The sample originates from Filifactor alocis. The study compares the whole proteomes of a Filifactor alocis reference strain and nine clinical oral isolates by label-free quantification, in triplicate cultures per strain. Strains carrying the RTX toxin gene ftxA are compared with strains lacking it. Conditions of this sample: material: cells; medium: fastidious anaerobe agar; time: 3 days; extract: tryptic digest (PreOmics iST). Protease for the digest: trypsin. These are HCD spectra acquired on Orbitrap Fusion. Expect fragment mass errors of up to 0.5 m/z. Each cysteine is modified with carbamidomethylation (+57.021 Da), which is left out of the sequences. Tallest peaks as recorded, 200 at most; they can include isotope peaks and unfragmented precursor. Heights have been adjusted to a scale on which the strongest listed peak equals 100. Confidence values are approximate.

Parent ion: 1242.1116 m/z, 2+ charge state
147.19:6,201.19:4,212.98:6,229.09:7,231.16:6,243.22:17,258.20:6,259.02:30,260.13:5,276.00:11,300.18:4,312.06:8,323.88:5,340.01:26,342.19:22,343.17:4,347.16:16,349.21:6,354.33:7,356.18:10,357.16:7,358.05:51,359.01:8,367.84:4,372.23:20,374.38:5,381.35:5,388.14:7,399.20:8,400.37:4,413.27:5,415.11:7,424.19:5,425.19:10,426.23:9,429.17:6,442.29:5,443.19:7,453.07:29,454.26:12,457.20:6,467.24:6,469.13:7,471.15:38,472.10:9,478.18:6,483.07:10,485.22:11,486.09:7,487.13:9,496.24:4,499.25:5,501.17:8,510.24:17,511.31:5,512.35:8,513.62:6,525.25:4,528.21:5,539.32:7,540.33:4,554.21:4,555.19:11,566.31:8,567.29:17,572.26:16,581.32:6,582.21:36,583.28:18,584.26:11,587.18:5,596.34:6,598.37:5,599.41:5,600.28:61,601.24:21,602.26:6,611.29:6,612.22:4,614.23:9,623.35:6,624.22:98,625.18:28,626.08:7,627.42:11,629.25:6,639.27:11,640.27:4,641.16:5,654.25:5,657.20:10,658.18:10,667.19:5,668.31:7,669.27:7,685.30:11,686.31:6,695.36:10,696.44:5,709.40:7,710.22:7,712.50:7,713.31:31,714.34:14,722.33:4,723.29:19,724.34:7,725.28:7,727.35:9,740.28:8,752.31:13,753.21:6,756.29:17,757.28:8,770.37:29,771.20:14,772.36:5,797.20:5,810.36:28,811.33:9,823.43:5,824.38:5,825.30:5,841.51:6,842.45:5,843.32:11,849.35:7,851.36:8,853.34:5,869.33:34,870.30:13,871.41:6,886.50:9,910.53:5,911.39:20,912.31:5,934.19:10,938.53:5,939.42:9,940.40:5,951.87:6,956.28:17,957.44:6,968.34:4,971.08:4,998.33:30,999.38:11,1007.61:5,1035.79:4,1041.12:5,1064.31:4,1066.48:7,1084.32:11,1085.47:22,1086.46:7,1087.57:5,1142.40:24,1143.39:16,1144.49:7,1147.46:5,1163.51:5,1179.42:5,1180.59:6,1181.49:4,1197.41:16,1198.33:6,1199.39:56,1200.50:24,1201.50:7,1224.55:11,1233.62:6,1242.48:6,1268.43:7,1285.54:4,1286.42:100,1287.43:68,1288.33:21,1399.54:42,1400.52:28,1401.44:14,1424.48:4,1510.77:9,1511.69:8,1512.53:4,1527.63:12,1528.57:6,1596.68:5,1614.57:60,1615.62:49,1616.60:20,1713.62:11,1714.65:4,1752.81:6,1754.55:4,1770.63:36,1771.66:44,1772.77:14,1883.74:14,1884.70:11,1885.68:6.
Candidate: EEVLEIGVSQISGGSSTSVGGYAEK (0.99)
Explained intensity: 62% | From protein: Iron-only hydrogenase maturation rSAM protein HydG (hydG, D6GSQ0) | Location: 329-353 | Species: Filifactor alocis | Measured neutral mass: 2482.209 Da
Explained peaks:
b2 259.02
y2 276.00
b3-H2O 340.01
y3 347.16
b3 358.05
b3 iso1 359.01
a4 443.19
b4-H2O 453.07
b4-H2O iso1 454.26
b4 471.15
b4 iso1 472.10
y4 510.24
y4 iso1 511.31
y5 567.29
a5 or y12++ 572.26
b5-H2O 582.21
b5-H2O iso1 583.28
y13++ or b5 600.28
y6 624.22
y6 iso1 625.18
a6 685.30
b6 713.31
b6 iso1 714.34
y7 723.29
y7 iso1 724.34
b7-H2O 752.31
b7-H2O iso1 753.21
b7 770.37
b7 iso1 771.20
y8 810.36
y8 iso1 811.33
b8-H2O 851.36
b8 869.33
b8 iso1 870.30
y9 911.39
y9 iso1 912.31
b9 956.28
b9 iso1 957.44
y10 998.33
y10 iso1 999.38
b10-H2O 1066.48
b10 1084.32
y11 1085.47
y11 iso1 1086.46
y12 1142.40
y12 iso1 1143.39
b11-H2O 1179.42
b11-NH3 1180.59
b11 1197.41
b11 iso1 1198.33
y13 1199.39
y13 iso1 1200.50
y14-H2O 1268.43
y14 1286.42
y14 iso1 1287.43
y15 1399.54
y15 iso1 1400.52
y16 1527.63
y16 iso1 1528.57
y17-H2O 1596.68
y17 1614.57
y17 iso1 1615.62
y18 1713.62
y18 iso1 1714.65
y19-H2O 1752.81
y19 1770.63
y19 iso1 1771.66
y20 1883.74
y20 iso1 1884.70